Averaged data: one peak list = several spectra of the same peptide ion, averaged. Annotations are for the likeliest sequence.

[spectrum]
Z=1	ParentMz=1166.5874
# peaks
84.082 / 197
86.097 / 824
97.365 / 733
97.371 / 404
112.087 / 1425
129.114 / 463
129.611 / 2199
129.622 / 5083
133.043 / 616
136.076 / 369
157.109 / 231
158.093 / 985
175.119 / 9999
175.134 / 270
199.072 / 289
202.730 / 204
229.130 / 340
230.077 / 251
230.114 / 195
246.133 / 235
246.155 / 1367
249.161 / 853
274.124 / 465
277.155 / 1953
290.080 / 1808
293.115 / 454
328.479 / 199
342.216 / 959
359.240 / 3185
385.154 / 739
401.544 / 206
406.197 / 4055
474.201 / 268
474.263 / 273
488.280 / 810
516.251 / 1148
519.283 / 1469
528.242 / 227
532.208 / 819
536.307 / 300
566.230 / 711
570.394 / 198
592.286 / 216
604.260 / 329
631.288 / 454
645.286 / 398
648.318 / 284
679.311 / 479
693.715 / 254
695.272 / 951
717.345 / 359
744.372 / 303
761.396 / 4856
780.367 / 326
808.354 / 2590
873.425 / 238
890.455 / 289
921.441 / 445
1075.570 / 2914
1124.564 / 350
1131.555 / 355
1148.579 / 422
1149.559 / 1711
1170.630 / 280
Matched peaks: y1 +R at 175.119, y2 +A at 246.155, y3 +I at 359.240, y4 +E at 488.280, y5 +C(cam) at 648.318, y6 +L at 761.396, b2 +LY at 277.155, b3 +E at 406.197, b4 +L at 519.283, b5 +C(cam) at 679.311, b6 +E at 808.354, b7 +I at 921.441, y1-H2O at 157.109, y5-NH3 at 631.288, y6-NH3 at 744.372, a2 at 249.161, a6 at 780.367, parent-H2O at 1148.579, parent-NH3 at 1149.559, LC(cam) internal at 274.124, C(cam)E internal at 290.080, YE internal at 293.115, C(cam)EIA internal at 474.201, LC(cam)EI internal at 516.251, ELC(cam)E internal at 532.208, YELC(cam) internal at 566.230, L/I immonium at 86.097, R-NH3 immonium at 112.087, R immonium at 129.114, C(cam) immonium at 133.043, Y immonium at 136.076
Top hit: LYELC(cam)EIAR
Conf.: 0.99
Modifications: carbamidomethylation on C5
Theoretical neutral mass: 1165.5801 Da
Matched intensity: 68%
Backbone bonds with an ion: 7 of 8
Protein match: Phosphopentomutase (deoB, P0A6K6)
Residues: 190-198
Order taken from the database: L1-Y2

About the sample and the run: The sample material stems from Escherichia coli. Note that fragmentation was by HCD.